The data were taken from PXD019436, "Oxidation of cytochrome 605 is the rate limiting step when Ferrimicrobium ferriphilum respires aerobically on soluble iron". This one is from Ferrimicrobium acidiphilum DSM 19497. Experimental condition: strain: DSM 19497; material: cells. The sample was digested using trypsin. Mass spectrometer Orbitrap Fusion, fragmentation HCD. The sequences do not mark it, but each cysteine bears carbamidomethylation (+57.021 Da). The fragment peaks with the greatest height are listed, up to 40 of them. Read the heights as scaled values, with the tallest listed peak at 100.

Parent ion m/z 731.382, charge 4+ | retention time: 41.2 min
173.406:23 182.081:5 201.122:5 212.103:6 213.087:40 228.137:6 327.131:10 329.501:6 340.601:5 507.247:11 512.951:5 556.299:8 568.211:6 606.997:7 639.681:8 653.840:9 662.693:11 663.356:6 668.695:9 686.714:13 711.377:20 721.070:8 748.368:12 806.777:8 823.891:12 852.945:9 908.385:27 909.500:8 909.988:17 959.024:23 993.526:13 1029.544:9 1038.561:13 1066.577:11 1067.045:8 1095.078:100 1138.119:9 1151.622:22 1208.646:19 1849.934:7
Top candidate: WVDWHVVHQLGHPILVSAGGINPDIY
Conf.: 90%
Formula: C138H200N36O35
Theoretical neutral mass: 2921.4977 Da
Backbone bonds with an ion: 8 of 25
From protein: Putative lipoprotein YerB (yerB, A0A0D8FX20)
Residues: 150-175
Cleavage: one end was not made by the enzyme
Ions assigned:
m/z 1095.078: b20++
m/z 213.087: int PD
m/z 959.024: b16++
m/z 1151.622: b21++
m/z 711.377: b19+++
m/z 1208.646: b22++
m/z 993.526: b17-H2O++
m/z 507.247: y4+
m/z 1066.577: b19++
m/z 327.131: int NPD
m/z 852.945: b14++
m/z 668.695: b17+++
m/z 1029.544: b18-NH3++
m/z 639.681: b16+++
m/z 228.137: int IN
m/z 212.103: int NP
m/z 182.081: y1+